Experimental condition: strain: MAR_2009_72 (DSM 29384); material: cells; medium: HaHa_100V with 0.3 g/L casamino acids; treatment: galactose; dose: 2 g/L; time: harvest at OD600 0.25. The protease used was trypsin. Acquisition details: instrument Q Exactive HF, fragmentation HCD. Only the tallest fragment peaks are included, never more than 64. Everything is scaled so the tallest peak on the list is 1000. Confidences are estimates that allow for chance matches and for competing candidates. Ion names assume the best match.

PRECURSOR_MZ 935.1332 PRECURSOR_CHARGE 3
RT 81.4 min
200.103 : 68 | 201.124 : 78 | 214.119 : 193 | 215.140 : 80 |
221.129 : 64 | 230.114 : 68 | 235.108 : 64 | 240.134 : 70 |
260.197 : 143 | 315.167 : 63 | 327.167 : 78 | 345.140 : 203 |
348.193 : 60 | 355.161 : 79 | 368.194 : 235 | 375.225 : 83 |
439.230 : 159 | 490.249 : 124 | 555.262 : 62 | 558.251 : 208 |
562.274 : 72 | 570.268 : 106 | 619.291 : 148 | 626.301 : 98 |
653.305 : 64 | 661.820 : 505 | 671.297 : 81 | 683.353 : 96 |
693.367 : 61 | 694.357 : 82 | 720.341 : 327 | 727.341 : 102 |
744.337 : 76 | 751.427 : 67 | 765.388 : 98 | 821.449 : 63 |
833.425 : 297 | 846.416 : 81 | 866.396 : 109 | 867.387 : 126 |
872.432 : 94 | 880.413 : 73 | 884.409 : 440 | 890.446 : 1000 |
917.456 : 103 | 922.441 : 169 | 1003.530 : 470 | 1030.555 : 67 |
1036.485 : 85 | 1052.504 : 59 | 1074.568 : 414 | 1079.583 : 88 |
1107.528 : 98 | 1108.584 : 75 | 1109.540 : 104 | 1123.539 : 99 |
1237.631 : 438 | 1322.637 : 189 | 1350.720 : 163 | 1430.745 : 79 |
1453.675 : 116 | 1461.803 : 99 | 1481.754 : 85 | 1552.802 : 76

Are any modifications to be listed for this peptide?
The answer is no.

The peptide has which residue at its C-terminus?
Lysine, symbol K.

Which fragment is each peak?
y2 +LK: 260.197
y3 +D: 375.225
y4 +D: 490.249
y5 +E: 619.291
y6 +T: 720.341
y7 +L: 833.425
y8 +G: 890.446
y9 +I: 1003.530
y10 +A: 1074.568
y11 +Y: 1237.631
y12 +L: 1350.720
y13 +M: 1481.754
y14 +A: 1552.802
b2 +NV: 214.119
b3 +T: 315.167
b5 +QD: 558.251
b8 +PTQ: 884.409
b10 +PA: 1052.504
b11 +A: 1123.539
b13 +QA: 1322.637
b14 +M: 1453.675
y8-H2O: 872.432
b8-H2O: 866.396
b8-NH3: 867.387
internal AQ: 200.103
internal VT: 201.124
internal LT: 215.140
internal TQ: 230.114
internal YA: 235.108
internal PAA: 240.134
internal PTQ: 327.167
internal TQD: 345.140
internal LYA: 348.193
internal QPAA: 368.194
internal PAAQA: 439.230
internal PAAQAM: 570.268

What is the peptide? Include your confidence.
NVTQDPTQPAAQAMLYAIGLTEDDLK
Certainty: 0.99